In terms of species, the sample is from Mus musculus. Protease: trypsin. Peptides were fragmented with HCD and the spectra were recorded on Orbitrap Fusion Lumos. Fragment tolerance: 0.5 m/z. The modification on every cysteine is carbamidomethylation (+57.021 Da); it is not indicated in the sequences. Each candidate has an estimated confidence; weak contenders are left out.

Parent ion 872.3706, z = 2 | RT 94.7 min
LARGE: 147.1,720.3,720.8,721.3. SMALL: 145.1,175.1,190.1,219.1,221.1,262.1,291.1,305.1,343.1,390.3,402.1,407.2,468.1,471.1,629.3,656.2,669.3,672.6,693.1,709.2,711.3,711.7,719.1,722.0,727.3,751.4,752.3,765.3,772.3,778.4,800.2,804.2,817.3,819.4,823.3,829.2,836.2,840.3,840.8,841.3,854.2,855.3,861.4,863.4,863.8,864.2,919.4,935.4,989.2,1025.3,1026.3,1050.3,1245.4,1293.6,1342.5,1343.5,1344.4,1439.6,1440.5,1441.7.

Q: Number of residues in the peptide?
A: Its length is 14 residues.

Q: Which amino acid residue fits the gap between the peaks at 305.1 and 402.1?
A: gap=97.0; residue=proline (P); residue mass=97.1

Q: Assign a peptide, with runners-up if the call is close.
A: [Acetyl]-M[Oxidation]DPPGYNCFVDKDK
ID confidence: very high

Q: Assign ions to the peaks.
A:
y1+ 147.1
b1+ 190.1
y2+ 262.1
b2+ 305.1
y3+ 390.3
b3+ 402.1
a4+ 471.1
y12++ 720.3
y6+ 751.4
precursor-H2O++ 863.4
precursor-NH3++ 864.2
y10+ 1245.4
y11+ 1342.5
y11+ 13C 1343.5
y12+ 1439.6

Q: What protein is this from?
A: TBC1 domain family member 24 (Tbc1d24, Q3UUG6), residues 1 to 14.

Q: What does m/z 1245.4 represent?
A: The ion y10+ gives the peak at m/z 1245.4; it corresponds to the last 10 residues (GYNCFVDKDK), charge 1+.